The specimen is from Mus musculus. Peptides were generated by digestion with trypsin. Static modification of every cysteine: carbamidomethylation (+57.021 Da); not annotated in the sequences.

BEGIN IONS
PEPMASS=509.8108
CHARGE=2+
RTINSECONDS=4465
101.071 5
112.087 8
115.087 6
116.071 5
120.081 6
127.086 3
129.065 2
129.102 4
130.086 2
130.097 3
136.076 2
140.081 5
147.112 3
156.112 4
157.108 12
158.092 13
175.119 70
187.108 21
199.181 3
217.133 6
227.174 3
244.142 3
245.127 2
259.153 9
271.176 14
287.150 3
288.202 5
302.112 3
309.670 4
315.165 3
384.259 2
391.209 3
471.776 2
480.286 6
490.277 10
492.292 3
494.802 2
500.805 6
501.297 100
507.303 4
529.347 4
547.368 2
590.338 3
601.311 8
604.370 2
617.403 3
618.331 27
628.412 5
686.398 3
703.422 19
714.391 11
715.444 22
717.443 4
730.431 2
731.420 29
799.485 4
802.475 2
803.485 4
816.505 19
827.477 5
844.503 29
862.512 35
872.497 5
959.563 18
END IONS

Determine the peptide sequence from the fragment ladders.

The precursor sits at m/z 509.8108 with charge 2+, so the neutral mass is 1017.607 Da.

Series: y; read from: C-terminus; start: water plus a proton (19.018):
y1 175.119: +156.101 = R
y2 288.202: +113.083 = L/I
y4 529.347: +241.145 = perhaps L/I + Q (order unknown)
y5 628.412: +99.065 = V
y6 715.444: +87.032 = S
y7 862.512: +147.068 = F
From the end of the y ladder to the whole peptide (MH+): 156.10 = R

b ladder from the N-terminus, baseline proton = 1.007:
b(n) 391.209: +390.202 = an unresolved gap
b(n) 490.277: +99.068 = V
b(n) 618.331: +128.054 = Q
b(n) 731.420: +113.089 = L/I
b(n) 844.503: +113.083 = L/I
The last b ion falls 156.10 short of MH+ minus water, which corresponds to R

The matched peptide is RFSVQILR, calculated mass 1017.608 Da. Telling L from I takes more than these masses.

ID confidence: very strong, 99%
Ion assignments:
101.071 → imm Q
112.087 → imm R-NH3
120.081 → imm F
157.108 → y1-H2O+
158.092 → y1-NH3+
175.119 → y1+
187.108 → internal-SV
199.181 → internal-IL-CO
227.174 → internal-IL
271.176 → y2-NH3+
287.150 → b2-NH3+
288.202 → y2+
309.670 → b5++
315.165 → internal-SVQ
384.259 → y3-NH3+
391.209 → b3+
490.277 → b4+
500.805 → precursor-H2O++
501.297 → precursor-NH3++
529.347 → y4+
590.338 → a5+
601.311 → b5-NH3+
618.331 → b5+
628.412 → y5+
703.422 → a6+
714.391 → b6-NH3+
715.444 → y6+
731.420 → b6+
816.505 → a7+
827.477 → b7-NH3+
844.503 → b7+
862.512 → y7+